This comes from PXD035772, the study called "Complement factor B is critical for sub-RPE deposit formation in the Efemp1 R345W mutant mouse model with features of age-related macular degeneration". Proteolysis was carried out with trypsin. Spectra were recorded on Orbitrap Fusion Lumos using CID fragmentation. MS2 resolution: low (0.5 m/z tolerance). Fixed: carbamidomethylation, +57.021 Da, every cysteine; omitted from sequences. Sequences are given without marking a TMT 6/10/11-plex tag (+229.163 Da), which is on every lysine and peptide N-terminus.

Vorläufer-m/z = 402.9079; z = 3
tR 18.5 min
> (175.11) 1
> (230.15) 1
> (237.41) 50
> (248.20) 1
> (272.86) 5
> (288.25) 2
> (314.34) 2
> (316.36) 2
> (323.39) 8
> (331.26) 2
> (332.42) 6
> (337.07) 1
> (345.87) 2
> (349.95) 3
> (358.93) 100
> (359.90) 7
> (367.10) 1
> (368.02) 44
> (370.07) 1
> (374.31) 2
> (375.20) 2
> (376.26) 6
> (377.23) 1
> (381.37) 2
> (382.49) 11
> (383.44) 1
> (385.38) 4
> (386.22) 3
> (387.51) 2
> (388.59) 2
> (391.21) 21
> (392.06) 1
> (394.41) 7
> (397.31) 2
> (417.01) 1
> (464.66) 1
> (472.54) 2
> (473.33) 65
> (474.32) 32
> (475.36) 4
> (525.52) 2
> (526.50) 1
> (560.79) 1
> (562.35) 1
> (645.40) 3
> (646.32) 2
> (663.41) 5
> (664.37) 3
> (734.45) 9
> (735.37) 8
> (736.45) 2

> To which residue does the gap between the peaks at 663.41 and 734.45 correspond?
The separation is 71.04, consistent with alanine (A) at residue mass 71.04.

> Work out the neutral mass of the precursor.
1205.702 Da, obtained as 3 × (m/z − 1.00728).

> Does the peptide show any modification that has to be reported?
The answer is no.

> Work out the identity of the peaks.
y1 (376.26) | y4 (663.41) | y4^2 (332.42) | y5 (734.45) | y5^2 (368.02) | b3 (473.33) | b3^2 (237.41) | b4^2 (272.86) | y4-H2O (645.40) | y4-H2O^2 (323.39) | y1 13C (377.23)

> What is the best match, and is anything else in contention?
EGGASSLK
Chance of being right: 0.90

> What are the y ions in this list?
y1, y4 and y5.

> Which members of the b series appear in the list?
b3 and b4.

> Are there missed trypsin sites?
It has none.